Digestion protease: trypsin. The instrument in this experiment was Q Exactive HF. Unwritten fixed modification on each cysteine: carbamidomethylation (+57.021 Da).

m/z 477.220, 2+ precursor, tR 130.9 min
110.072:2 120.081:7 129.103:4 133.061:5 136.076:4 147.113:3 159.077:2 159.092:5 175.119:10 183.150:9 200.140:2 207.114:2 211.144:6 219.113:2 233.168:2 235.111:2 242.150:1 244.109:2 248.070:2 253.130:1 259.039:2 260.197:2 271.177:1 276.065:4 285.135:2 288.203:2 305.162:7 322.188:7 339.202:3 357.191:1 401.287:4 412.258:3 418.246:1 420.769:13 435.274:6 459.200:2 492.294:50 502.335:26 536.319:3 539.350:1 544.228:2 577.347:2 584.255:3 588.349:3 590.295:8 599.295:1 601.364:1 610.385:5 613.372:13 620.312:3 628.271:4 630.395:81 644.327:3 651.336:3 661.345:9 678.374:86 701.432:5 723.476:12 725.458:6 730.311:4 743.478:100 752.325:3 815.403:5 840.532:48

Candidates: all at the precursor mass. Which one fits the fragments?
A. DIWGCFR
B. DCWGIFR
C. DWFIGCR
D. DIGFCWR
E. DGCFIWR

Chosen: B (DCWGIFR).

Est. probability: 0.99
Annotation:
F immonium 120.081
W immonium 159.092
y1 175.119
a2 248.070
b2 276.065
y2-NH3 305.162
y2 322.188
int(WGI) 357.191
y3-NH3 418.246
y3 435.274
y4 492.294
y5-NH3 661.345
y5 678.374
Probable second peptide in the scan: LPLQTILR, charge 2, m/z 477.31; its peaks: b2 211.144, y2 288.203, y3 401.287, y4 502.335, y5 630.395, y6 743.478, y7 840.532